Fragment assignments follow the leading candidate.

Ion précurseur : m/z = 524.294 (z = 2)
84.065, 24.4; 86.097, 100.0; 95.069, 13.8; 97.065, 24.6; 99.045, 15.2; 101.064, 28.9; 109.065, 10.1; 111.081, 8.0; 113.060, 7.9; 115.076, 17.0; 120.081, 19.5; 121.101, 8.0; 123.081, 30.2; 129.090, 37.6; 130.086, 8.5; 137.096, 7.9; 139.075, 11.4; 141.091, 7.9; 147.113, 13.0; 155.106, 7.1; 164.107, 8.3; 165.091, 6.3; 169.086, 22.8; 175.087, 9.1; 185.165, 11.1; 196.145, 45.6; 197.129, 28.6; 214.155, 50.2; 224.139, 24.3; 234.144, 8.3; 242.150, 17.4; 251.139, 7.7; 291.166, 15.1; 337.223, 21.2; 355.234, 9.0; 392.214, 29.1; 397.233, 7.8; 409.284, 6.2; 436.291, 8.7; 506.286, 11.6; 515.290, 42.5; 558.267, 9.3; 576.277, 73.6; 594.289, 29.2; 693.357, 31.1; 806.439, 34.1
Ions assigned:
imm. L/I 86.097
y1-NH3 130.086
y1 147.113
a2 214.155
b2-H2O 224.139
y2 234.144
b2 242.150
y3 291.166
b3-H2O 337.223
b3 355.234
y4 392.214
b4-H2O 436.291
prec-H2O++ 515.290
y5-H2O 576.277
y5 594.289
y6 693.357
y7 806.439
Peptide call: QILVW[+15.9949]TGSK (probable, 90%)
Modified residues: oxidation on W5 | Elemental formula: C48H78N12O14 | Intensity explained: 53% | Bond coverage: 7 of 8 | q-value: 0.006 | Source protein: Vitellogenin-A1 (LOC108714181, A0A1L8GLM1) | Residues the ladder does not order: Q1-I2

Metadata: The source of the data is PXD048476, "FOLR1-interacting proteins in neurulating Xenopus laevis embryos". Source organism: Xenopus laevis. The protease used was trypsin. Instrument for these spectra: Q Exactive.